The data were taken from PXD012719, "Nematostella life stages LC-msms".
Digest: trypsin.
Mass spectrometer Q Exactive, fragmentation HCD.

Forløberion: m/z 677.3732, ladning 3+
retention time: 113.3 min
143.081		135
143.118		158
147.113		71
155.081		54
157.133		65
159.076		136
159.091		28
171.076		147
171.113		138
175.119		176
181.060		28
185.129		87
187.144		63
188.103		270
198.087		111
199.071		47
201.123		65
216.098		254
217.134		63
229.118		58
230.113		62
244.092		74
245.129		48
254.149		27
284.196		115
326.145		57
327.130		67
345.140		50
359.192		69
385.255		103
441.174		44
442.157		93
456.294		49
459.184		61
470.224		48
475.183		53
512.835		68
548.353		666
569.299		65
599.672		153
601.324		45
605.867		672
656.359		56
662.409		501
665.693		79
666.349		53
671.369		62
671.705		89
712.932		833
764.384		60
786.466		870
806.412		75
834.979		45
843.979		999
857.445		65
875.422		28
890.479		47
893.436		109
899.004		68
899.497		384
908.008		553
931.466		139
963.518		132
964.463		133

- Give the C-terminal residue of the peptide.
  Arginine, symbol R.

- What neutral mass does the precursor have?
  In daltons, 2029.098, from (m/z − 1.00728) × 3.

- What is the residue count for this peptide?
  It contains 18 residues.

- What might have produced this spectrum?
  1. NTQDFTIDAITGVIRPIR (prob. 0.99)

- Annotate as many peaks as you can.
  157.133 → internal AI-CO
159.076 → internal TG
175.119 → y1+
185.129 → internal AI
188.103 → a2+
198.087 → b2-H2O+
199.071 → b2-NH3+
201.123 → internal ID-CO
216.098 → b2+
229.118 → internal ID
230.113 → internal TQ
244.092 → internal QD
326.145 → b3-H2O+
327.130 → b3-NH3+
345.140 → internal TQD
385.255 → y3+
441.174 → b4-H2O+
442.157 → b4-NH3+
456.294 → y8++
459.184 → b4+
512.835 → y9++
548.353 → y10++
605.867 → y11++
662.409 → y12++
671.369 → parent-H2O+++
671.705 → parent-H2O+++ 13C
712.932 → y13++
786.466 → y14++
834.979 → y15-H2O++
843.979 → y15++
899.004 → y16-H2O++
899.497 → y16-NH3++
908.008 → y16++

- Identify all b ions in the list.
  b2 and b4.

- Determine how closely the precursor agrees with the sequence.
  Theoretical m/z 677.3725; mass error +1.0 ppm.

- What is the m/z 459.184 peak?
  m/z 459.184: b4+, the first 4 residues (NTQD), charge 1+.